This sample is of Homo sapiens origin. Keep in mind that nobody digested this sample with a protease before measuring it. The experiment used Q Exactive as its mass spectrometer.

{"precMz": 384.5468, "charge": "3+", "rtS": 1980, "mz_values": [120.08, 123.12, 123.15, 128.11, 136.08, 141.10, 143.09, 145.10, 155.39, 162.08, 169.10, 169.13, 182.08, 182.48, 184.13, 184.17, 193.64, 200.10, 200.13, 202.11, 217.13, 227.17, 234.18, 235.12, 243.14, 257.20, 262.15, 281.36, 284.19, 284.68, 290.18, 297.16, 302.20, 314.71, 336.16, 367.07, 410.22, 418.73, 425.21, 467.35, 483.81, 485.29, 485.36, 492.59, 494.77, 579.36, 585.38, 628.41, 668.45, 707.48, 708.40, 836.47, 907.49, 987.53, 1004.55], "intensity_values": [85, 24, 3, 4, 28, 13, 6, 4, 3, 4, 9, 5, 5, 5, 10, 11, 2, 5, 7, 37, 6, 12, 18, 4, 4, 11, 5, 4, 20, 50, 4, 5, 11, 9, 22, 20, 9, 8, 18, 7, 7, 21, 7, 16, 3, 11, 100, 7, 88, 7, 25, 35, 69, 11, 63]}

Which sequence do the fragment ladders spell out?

With m/z 384.5468 and charge 3+, the precursor has a neutral mass of 1150.619 Da.

y ions read from the C-terminal end; the starting point is water plus a proton (19.018):
y1 182.08: +163.06 = Y
y(n) 579.36: +397.28 = a gap of unknown composition
y(n) 708.40: +129.04 = E
y(n) 836.47: +128.07 = Q
y(n) 907.49: +71.02 = A
y(n) 1004.55: +97.06 = P
From the final y ion to the whole peptide (MH+): 147.08 = F

Putting the steps together: FPAQE<397.28>Y. This is not a full sequence.

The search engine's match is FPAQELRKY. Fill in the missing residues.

397.28: LRK, 397.280 by calculation
Total: 1150.613 Da calculated, 1150.619 Da from the precursor.

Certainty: high
Peak annotations: {"907.49": "y7", "1004.55": "y8", "836.47": "y6", "136.08": "Y immonium", "708.40": "y5", "987.53": "y8-NH3", "579.36": "y4", "410.22": "y6-NH3++", "418.73": "y6++", "217.13": "a2", "182.08": "y1", "297.16": "int(PAQ)", "290.18": "y4++"}